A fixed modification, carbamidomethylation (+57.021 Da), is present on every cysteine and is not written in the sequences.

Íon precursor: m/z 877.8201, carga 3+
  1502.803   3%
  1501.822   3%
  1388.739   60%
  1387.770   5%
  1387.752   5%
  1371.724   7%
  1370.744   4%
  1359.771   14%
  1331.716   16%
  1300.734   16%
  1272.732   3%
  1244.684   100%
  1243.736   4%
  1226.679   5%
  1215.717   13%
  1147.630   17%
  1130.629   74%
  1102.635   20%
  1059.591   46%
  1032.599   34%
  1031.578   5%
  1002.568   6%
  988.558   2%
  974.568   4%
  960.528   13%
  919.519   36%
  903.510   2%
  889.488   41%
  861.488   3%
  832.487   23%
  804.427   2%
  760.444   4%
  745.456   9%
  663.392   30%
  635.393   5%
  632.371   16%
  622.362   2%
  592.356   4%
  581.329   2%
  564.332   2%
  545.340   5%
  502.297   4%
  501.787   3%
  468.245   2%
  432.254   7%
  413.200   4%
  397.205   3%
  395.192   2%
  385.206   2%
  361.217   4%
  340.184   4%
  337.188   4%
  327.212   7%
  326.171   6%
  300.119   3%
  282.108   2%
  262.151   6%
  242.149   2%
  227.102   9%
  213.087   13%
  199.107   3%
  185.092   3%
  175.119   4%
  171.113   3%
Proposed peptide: VARPPAAPELGALGSPDLSSLSLAVSR
ID confidence: 99%
Lower-ranked matches: none close
Mods: none | Elemental formula: C115H195N33O37 | Monoisotopic mass: 2630.4392 Da | Precursor mass error: -0.3 ppm | Matched intensity: 90% | Order not fixed by the main ion series: V1-A2, P4-A6
Explained peaks:
- b2, 171.113
- y1, 175.119
- int. SP, 185.092
- int. PE-CO, 199.107
- int. PD, 213.087
- int. PE, 227.102
- int. LGA, 242.149
- y2, 262.151
- int. SPD-H2O, 282.108
- int. SPD, 300.119
- int. PDL, 326.171
- b3, 327.212
- int. PPAA, 337.188
- int. PEL, 340.184
- y3, 361.217
- int. PELG, 397.205
- int. SPDL, 413.200
- y4, 432.254
- int. PELGA, 468.245
- b10++, 501.787
- y5, 545.340
- int. PELGAL, 581.329
- b6, 592.356
- b13++, 622.362
- y6, 632.371
- b7, 663.392
- y7, 745.456
- b8, 760.444
- y8, 832.487
- a9, 861.488
- b9, 889.488
- y9, 919.519
- b10, 1002.568
- y10, 1032.599
- b11, 1059.591
- a12, 1102.635
- b12, 1130.629
- y11, 1147.630
- b13-NH3, 1226.679
- y12, 1244.684
- a14, 1272.732
- b14, 1300.734
- y13, 1331.716
- a15, 1359.771
- b15-NH3, 1370.744
- b15, 1387.770
- y14, 1388.739
- y15, 1501.822

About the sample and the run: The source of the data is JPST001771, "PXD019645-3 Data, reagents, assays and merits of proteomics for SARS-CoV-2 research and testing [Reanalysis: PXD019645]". Experimental condition: material: cells. The enzyme used for digestion was trypsin. The measurements were made on Orbitrap Fusion Lumos.